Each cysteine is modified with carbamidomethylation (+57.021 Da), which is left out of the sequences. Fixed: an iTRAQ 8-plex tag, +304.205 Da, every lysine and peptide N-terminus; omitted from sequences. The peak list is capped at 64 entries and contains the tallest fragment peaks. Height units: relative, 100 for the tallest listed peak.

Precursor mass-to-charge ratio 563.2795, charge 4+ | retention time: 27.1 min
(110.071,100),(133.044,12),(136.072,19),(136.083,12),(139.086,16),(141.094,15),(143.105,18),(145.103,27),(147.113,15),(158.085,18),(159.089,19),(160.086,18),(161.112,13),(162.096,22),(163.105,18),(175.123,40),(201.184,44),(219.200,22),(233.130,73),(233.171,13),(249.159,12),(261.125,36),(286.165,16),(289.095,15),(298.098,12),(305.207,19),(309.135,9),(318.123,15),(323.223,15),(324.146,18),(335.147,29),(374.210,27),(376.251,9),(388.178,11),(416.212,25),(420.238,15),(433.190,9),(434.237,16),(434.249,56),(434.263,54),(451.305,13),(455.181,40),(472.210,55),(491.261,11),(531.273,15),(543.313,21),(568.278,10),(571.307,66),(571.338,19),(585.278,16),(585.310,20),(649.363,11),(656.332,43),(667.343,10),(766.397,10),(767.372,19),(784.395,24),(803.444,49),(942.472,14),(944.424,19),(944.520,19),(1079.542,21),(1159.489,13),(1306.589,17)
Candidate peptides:
* EHPYLFSQCQAIHCR, probability 99%
Modified residues: only the fixed ones; Elemental formula: C91[13C]7H148N29[15N]O27S2; Calculated monoisotopic mass: 2249.0777 Da; Error: +5.0 ppm; Share of listed intensity explained: 41%; Bonds covered: 10 of 14; Protein: Leukotriene A(4) hydrolase (LTA4H, A0ABI7XWI5); Precursor neutral mass: 2249.089 Da; Stretches of unproven order: P3-Y4, S7-Q8, A11-I12, C14-R15
Fragment annotation: 335.15 is y2 | 472.21 is y3 | 656.33 is y5 | 784.40 is y6 | 944.42 is y7 | 1159.49 is y9 | 1306.59 is y10 | 434.25 is b1 | 571.31 is b2 | 286.17 is b2^2 | 416.21 is b4^2 | 944.52 is b5 | 318.12 is y2-NH3 | 455.18 is y3-NH3 | 767.37 is y6-NH3 | 543.31 is a2 | 374.21 is int(PYL) | 110.07 is Imm-H | 133.04 is Imm-C(cam)

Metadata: Source organism: Felis catus. Cats were orally infected with Toxoplasma gondii PRU cysts or given PBS, and six organs were harvested on day 7 post-infection. iTRAQ 8-plex proteomics compared infected and control cats in each organ. The sample: time: 7 days post-infection. Protein cleavage by trypsin. Analysis was carried out on TripleTOF 5600.